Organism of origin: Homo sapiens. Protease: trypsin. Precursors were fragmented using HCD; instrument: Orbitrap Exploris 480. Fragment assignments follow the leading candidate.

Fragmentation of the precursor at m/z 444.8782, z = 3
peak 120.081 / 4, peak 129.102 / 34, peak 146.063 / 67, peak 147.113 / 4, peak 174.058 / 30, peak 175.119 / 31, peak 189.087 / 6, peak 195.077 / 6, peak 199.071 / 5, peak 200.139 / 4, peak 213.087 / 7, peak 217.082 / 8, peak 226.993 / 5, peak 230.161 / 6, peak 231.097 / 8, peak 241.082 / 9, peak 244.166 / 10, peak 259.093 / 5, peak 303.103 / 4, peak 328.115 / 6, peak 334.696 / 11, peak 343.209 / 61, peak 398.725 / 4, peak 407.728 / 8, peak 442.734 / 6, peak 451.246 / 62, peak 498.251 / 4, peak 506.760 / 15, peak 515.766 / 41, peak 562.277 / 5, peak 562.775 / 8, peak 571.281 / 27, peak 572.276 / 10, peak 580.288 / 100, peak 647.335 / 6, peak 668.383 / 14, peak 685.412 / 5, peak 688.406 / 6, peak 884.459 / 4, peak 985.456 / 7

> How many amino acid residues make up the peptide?
The peptide is 10 residues long.

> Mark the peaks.
175.119 → y1 +R
230.161 → y3++ +RK
685.412 → y5 +PE
343.209 → y5++
407.728 → y6++ +E
451.246 → y7++ +S
515.766 → y8++ +E
580.288 → y9++ +E
174.058 → b1 +(+42.01)-M
303.103 → b2 +E
668.383 → y5-NH3
334.696 → y5-NH3++
398.725 → y6-H2O++
884.459 → y7-NH3
442.734 → y7-NH3++
506.760 → y8-H2O++
571.281 → y9-H2O++
146.063 → a1
189.087 → int ES-CO
199.071 → int ES-H2O
217.082 → int ES
231.097 → int EE-CO
241.082 → int EE-H2O
259.093 → int EE

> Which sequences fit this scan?
#1 (+42.01)-MEESEPERKR (near certain, 99%)

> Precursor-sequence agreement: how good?
Using the theoretical m/z of 444.8786, one obtains an error of -0.9 ppm.

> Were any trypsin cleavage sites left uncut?
2, after R8 and K9.

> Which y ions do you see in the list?
y1, y3, y5, y6, y7, y8 and y9.

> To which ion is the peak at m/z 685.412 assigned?
m/z 685.412, ion y5, the last 5 residues (PERKR), charge 1+.